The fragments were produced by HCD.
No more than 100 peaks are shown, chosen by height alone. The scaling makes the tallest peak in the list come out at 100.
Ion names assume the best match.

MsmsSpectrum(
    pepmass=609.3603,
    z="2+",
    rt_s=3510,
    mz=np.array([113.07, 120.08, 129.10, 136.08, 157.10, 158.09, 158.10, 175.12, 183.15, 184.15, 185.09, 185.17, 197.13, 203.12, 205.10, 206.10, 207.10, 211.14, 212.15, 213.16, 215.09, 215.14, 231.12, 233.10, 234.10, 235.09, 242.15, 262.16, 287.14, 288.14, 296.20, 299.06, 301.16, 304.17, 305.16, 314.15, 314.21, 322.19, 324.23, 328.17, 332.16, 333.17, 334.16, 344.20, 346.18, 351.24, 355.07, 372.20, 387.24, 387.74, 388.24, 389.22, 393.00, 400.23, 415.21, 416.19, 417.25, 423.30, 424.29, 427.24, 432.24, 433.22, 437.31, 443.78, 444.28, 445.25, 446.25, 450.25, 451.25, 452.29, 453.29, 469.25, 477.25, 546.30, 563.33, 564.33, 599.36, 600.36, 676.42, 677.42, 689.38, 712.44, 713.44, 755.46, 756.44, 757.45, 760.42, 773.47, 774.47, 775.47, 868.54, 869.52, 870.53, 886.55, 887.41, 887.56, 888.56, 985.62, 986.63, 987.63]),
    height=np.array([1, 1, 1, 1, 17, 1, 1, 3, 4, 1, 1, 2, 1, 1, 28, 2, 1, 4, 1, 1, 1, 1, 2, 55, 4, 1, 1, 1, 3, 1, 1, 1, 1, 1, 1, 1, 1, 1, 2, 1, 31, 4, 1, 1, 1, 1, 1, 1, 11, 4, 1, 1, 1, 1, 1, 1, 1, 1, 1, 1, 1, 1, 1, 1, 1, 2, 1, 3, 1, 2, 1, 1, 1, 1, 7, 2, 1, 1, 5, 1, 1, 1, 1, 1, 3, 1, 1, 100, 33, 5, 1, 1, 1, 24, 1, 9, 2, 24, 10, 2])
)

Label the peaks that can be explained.
120.08 -> immonium F, 158.09 -> y1-NH3, 175.12 -> y1, 183.15 -> LP-CO internal, 184.15 -> LP-CO internal iso1, 185.17 -> VL-CO internal, 203.12 -> MV-CO internal, 205.10 -> a2, 206.10 -> a2 iso1, 211.14 -> LP internal, 212.15 -> LP internal iso1, 213.16 -> VL internal, 215.09 -> b2-H2O, 231.12 -> MV internal, 233.10 -> b2, 234.10 -> b2 iso1, 242.15 -> IQ internal, 304.17 -> a3, 305.16 -> y2-NH3, 314.15 -> b3-H2O, 322.19 -> y2, 324.23 -> LPI internal, 332.16 -> b3, 333.17 -> b3 iso1, 344.20 -> MVL internal, 387.24 -> y6 2+, 387.74 -> y6 2+ iso1, 388.24 -> y6 2+ iso2, 389.22 -> IQF internal, 417.25 -> a4, 423.30 -> VLPI internal, 427.24 -> b4-H2O, 432.24 -> y3-H2O, 433.22 -> y3-NH3, 437.31 -> LPII internal, 443.78 -> y7 2+, 444.28 -> y7 2+ iso1, 445.25 -> b4, 446.25 -> b4 iso1, 450.25 -> y3, 451.25 -> y3 iso1, 452.29 -> PIIQ internal, 453.29 -> PIIQ internal iso1, 546.30 -> y4-NH3, 563.33 -> y4, 564.33 -> y4 iso1, 599.36 -> PIIQF internal, 600.36 -> PIIQF internal iso1, 676.42 -> y5, 677.42 -> y5 iso1, 756.44 -> y6-NH3, 757.45 -> y6-NH3 iso1, 773.47 -> y6, 774.47 -> y6 iso1, 775.47 -> y6 iso2, 869.52 -> y7-NH3, 870.53 -> y7-NH3 iso1, 886.55 -> y7, 887.56 -> y7 iso1, 888.56 -> y7 iso2, 985.62 -> y8, 986.63 -> y8 iso1, 987.63 -> y8 iso2

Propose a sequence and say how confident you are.
TMVLPIIQFR
Confidence in the match: 0.99

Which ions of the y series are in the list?
y1, y2, y3, y4, y5, y6, y7 and y8.